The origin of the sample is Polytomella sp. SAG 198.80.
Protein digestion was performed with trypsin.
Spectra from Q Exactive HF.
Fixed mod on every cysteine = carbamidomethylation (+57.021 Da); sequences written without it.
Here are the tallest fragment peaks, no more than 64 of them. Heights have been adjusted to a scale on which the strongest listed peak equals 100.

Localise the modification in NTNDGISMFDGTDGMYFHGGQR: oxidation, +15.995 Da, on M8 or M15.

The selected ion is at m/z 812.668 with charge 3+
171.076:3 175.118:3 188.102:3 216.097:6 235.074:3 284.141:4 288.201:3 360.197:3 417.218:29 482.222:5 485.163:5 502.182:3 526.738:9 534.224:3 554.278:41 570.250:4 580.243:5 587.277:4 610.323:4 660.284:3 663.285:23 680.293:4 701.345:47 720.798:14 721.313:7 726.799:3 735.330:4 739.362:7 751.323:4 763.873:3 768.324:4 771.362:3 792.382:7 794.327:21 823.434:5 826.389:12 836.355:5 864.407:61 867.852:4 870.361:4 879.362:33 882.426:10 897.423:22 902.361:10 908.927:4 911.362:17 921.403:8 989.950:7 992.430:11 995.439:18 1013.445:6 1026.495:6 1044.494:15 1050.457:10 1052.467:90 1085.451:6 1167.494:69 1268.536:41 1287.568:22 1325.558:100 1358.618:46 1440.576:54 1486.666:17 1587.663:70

M8 is the site: NTNDGISM(+15.99)FDGTDGMYFHGGQR. Looking at y9 at 1052.467, y12 at 1325.558 and y14 at 1587.663, the match is with M8, not with M15.

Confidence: 0.99
Assignments: 1325.558 y12, 1052.467 y9, 1587.663 y14, 1167.494 y10, 864.407 y7, 1440.576 y13, 701.345 y6, 1268.536 y11, 554.278 y5, 879.362 y16-CH4SO++, 417.218 y4, 663.285 y12++, 794.327 y14++, 995.439 y8, 911.362 y16++, 720.798 y13++, 902.361 y16-H2O++, 526.738 y9++, 216.097 b2, 485.163 b5-NH3, 867.852 y15++, 188.102 a2, 235.074 SM(+15.99) internal, 175.118 y1, 360.197 y3, 502.182 b5